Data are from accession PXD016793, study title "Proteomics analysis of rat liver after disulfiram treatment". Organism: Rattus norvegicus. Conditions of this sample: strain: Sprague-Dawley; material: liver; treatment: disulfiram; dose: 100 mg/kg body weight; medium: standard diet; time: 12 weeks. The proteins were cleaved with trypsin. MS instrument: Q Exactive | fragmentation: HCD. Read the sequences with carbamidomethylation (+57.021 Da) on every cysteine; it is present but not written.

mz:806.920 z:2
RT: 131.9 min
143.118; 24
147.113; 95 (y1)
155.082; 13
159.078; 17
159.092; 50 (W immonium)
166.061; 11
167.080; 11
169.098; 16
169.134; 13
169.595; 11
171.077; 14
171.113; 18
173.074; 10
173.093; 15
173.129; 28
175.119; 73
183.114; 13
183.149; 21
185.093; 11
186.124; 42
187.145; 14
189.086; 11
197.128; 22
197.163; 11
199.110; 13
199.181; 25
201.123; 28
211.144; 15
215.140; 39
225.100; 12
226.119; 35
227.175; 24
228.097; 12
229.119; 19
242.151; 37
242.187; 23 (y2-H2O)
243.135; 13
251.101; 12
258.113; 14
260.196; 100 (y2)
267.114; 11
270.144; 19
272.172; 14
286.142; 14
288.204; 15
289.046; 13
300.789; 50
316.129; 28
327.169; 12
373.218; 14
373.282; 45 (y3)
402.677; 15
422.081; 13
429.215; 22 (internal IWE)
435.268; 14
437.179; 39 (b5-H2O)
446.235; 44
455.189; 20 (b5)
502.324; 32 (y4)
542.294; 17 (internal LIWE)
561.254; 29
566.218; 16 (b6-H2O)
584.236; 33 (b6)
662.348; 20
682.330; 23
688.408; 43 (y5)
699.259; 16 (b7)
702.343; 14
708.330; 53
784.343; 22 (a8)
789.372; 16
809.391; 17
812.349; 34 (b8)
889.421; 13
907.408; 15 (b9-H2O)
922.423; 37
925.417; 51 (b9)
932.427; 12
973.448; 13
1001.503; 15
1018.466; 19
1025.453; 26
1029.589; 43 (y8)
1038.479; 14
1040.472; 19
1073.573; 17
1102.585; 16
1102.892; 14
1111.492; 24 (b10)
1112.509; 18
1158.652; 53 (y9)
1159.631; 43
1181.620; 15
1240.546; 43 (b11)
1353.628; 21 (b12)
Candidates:
  N[-17.0265]GDGKEDLIWEILK (0.35)